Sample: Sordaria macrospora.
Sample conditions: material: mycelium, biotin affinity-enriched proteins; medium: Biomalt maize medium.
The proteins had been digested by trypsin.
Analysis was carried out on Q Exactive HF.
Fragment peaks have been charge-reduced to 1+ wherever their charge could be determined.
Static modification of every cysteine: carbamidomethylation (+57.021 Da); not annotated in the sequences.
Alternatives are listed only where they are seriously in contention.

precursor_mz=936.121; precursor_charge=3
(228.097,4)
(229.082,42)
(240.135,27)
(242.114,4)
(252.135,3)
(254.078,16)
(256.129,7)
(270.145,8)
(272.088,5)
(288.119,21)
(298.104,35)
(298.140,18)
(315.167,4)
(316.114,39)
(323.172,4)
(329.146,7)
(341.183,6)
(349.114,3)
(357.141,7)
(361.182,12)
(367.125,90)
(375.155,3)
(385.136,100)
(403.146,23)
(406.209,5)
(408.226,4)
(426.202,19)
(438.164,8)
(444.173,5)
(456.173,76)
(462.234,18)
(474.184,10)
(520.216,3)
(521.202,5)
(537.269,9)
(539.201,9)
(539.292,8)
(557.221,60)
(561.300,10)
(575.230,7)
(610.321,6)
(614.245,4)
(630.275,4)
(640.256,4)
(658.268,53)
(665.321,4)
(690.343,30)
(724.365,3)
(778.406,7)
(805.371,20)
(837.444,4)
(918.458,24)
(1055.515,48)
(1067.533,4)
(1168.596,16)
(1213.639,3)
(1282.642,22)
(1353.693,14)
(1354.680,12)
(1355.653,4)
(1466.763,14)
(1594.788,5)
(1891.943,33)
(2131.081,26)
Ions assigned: y_3 +GER at 361.182, y_4 +T at 462.234, y_5 +V at 561.300, y_6 +E at 690.343, y_7 +D at 805.371, y_8 +L at 918.458, y_9 +H at 1055.515, y_10 +L at 1168.596, y_11 +N at 1282.642, y_13 +LA at 1466.763, y_17 at 1891.943, y_20 +PAA at 2131.081, b_2 +[+42.0106]-AD at 229.082, b_3 +S at 316.114, b_4 +S at 403.146, b_5 +A at 474.184, b_6 +T at 575.230, b_3-H2O at 298.104, b_4-H2O at 385.136, b_5-H2O at 456.173, b_6-H2O at 557.221, b_7-H2O at 658.268, a_3 at 288.119, a_4 at 375.155, internal-PAA at 240.135, internal-TPA-H2O at 252.135, internal-TPA at 270.145, internal-PAE at 298.140, internal-AEQ at 329.146, internal-TPAA at 341.183, internal-PAAPA at 408.226, internal-PAEQ at 426.202, internal-PAAPAE at 537.269, internal-PAEQLA at 610.321
Possible identities:
- [+42.0106]-ADSSATTPAAPAEQLANLHLDEVTGER	99%
PTMs: acetylation on the N-terminus | Elemental formula: C117H188N34O46 | Monoisotopic mass: 2805.3417 Da | Matched intensity: 77% | Bonds covered: 17 of 26 | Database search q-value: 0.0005 | From protein: lysine--tRNA ligase (SMACR_01083, A0A8S8ZWU0) | Taxon: Sordaria macrospora | Residues the ladder does not order: A1-D2, P8-A10, P11-Q14, L15-A16, G25-R27